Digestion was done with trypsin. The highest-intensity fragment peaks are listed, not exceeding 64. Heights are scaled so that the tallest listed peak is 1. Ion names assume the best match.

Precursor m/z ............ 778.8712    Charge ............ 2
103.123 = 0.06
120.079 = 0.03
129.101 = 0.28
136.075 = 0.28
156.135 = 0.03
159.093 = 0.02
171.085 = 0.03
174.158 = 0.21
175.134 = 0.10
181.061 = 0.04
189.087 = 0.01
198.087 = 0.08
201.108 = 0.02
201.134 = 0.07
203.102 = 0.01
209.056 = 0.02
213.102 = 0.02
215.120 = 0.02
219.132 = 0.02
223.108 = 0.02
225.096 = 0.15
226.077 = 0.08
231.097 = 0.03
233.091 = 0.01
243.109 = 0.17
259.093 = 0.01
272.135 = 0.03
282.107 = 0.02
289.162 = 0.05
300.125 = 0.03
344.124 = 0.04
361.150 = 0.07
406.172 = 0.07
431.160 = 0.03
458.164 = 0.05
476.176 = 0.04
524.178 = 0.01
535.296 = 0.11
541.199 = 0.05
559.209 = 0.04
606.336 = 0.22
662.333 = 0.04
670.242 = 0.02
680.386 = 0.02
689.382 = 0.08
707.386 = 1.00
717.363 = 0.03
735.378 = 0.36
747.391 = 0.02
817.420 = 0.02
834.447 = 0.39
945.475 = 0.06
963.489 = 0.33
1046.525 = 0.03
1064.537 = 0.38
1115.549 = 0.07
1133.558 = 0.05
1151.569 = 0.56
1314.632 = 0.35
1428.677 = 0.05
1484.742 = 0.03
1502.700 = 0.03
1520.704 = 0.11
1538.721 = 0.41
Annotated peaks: 120.079 imm F | 136.075 imm Y | 189.087 int ST | 203.102 int TE-28 | 225.096 b2-18 | 231.097 int TE | 243.109 b2 | 272.135 y2-17 | 289.162 y2 | 406.172 b3 | 476.176 b4-17 | 535.296 y4 | 606.336 y5 | 717.363 y6-18 | 735.378 y6 | 817.420 y7-17 | 834.447 y7 | 945.475 y8-18 | 963.489 y8 | 1046.525 y9-18 | 1064.537 y9 | 1133.558 y10-18 | 1151.569 y10 | 1314.632 y11 | 1428.677 y12
Top candidate: QNYSTEVEAFVNR
Assignment confidence: 99%
Modified residues: none
Chemical formula: C67H101N19O24
Calculated mass: 1555.7267 Da
Error: +0.7 ppm
Share of listed intensity explained: 53%
Bonds covered: 10 of 12
Neutral mass: 1555.728 Da
Stretches of unproven order: F10-V11, N12-R13